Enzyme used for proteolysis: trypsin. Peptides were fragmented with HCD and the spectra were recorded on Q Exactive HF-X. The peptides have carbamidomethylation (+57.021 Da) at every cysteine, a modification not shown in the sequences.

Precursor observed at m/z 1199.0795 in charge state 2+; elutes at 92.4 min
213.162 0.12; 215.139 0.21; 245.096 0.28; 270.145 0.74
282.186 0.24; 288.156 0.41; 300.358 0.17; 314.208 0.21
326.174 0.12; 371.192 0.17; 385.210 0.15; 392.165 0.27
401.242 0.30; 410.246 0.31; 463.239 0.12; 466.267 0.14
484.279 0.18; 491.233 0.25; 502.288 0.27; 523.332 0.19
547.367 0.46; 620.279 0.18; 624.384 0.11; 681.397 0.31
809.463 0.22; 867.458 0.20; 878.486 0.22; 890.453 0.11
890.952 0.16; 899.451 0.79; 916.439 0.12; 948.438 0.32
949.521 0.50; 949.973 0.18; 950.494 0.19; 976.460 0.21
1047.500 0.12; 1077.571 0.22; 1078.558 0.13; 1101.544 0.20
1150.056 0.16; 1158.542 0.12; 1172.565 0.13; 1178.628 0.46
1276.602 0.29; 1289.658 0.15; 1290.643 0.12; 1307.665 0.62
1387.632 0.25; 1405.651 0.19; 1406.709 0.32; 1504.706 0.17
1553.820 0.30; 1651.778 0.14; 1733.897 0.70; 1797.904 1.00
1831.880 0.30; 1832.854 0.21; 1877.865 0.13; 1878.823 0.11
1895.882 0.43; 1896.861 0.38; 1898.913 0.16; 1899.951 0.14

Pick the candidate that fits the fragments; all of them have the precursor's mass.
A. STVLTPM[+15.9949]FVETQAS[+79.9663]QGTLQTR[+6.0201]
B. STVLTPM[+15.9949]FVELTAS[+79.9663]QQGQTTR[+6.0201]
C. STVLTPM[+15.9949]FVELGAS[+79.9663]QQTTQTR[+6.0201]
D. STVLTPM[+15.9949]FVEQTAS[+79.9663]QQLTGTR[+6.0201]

It's A: STVLTPM[+15.9949]FVETQAS[+79.9663]QGTLQTR[+6.0201].

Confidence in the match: secure
Assigned peaks: 1797.90: y16-98, 899.45: y16-98^2, 270.15: b3-18, 1307.67: y12-98, 949.52: y9-98, 1178.63: y11-98, 1895.88: y16, 288.16: b3, 1406.71: y13-98, 948.44: y16^2, 410.25: y3, 681.40: y6, 1553.82: y14-98, 401.24: b4, 1831.88: y16-64, 1276.60: y11, 245.10: internal PM[+15.9949], 502.29: b5, 392.17: internal PM[+15.9949]F, 1387.63: y12-18, 491.23: internal PM[+15.9949]FV, 282.19: y2, 809.46: y7, 878.49: y8-98, 1077.57: y10-98, 215.14: internal LT, 314.21: internal TVL, 976.46: y8, 523.33: y4, 1405.65: y12, 620.28: internal PM[+15.9949]FVE, 484.28: b5-18, 949.97: y17-98^2, 1504.71: y13, 1898.91: y17-98, 1651.78: y14, 1877.87: y16-18, 1047.50: y9, 916.44: y16-64^2, 213.16: internal VL, 1158.54: y10-17, 1878.82: y16-17, 624.38: y5